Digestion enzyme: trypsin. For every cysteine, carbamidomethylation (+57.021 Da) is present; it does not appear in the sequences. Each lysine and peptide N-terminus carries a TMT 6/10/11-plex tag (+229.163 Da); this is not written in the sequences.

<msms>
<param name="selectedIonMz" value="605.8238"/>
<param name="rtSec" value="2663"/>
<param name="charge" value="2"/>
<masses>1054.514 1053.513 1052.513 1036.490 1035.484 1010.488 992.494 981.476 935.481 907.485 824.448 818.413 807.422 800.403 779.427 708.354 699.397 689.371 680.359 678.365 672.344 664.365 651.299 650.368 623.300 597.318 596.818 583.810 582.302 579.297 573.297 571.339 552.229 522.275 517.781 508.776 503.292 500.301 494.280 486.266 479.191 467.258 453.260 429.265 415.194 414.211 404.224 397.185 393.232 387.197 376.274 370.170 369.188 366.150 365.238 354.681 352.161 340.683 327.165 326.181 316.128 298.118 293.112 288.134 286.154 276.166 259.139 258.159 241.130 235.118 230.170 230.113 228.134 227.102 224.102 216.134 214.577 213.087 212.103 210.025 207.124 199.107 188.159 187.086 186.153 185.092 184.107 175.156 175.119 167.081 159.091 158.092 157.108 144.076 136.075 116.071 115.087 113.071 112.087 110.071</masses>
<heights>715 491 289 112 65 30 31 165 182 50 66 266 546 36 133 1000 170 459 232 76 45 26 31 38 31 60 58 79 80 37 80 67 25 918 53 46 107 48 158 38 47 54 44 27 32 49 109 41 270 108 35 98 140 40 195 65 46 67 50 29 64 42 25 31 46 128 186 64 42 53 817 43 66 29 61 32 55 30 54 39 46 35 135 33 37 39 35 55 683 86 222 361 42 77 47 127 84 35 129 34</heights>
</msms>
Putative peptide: YEWVQTR
Match probability: 0.99
Modifications: only the fixed ones | Precursor error: -1.2 ppm | Matched intensity: 63% | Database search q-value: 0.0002 | Stretches of unproven order: none
Explained peaks:
175.12,y1+
276.17,y2+
404.22,y3+
503.29,y4+
689.37,y5+
818.41,y6+
393.23,b1+
522.28,b2+
708.35,b3+
807.42,b4+
935.48,b5+
157.11,y1-H2O+
158.09,y1-NH3+
259.14,y2-NH3+
387.20,y3-NH3+
486.27,y4-NH3+
672.34,y5-NH3+
800.40,y6-H2O+
365.24,a1+
494.28,a2+
680.36,a3+
779.43,a4+
907.49,a5+
596.82,prec-H2O++
212.10,internal QT-H2O
228.13,internal VQ
230.11,internal QT
258.16,internal WV-CO
286.15,internal WV
288.13,internal EW-CO
298.12,internal EW-H2O
316.13,internal EW
397.19,internal EWV-H2O
414.21,internal WVQ
415.19,internal EWV
112.09,immonium R-NH3
136.08,immonium Y
159.09,immonium W
230.17,cleaved tag
597.32,prec-H2O++ 13C